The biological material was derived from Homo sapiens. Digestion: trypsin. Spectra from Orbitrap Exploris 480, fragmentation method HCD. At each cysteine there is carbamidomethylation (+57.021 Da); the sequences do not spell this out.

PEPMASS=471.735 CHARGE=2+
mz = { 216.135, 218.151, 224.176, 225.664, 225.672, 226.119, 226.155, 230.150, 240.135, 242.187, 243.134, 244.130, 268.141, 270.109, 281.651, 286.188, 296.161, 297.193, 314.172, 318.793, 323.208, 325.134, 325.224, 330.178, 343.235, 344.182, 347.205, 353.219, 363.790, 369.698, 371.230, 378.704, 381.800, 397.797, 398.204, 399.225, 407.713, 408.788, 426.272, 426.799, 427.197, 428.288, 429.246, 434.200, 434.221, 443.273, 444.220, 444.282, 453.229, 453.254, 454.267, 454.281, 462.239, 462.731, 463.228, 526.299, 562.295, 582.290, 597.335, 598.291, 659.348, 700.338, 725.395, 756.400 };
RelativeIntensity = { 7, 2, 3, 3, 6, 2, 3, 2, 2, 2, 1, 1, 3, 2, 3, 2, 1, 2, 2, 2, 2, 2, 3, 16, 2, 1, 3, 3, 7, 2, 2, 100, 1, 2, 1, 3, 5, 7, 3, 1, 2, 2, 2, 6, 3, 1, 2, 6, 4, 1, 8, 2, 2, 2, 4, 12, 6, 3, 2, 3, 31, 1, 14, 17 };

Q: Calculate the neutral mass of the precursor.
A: The value is 941.455 Da, the product of (m/z − 1.00728) and 2.

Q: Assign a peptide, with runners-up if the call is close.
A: GEPPKSGDR [0.95]

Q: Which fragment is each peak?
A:
  434.20 y4
  562.30 y5
  281.65 y5^2+
  659.35 y6
  330.18 y6^2+
  756.40 y7
  378.70 y7^2+
  369.70 y7-H2O^2+
  434.22 y8-H2O^2+
  462.73 precursor-H2O^2+
  463.23 precursor-NH3^2+
  216.14 KS internal
  226.16 PK internal
  323.21 PPK internal
  582.29 PPKSGD internal

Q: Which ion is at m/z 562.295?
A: The peak at m/z 562.295 is y5: the last 5 residues (KSGDR), charge 1+.

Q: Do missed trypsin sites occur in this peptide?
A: 1 found, after K5.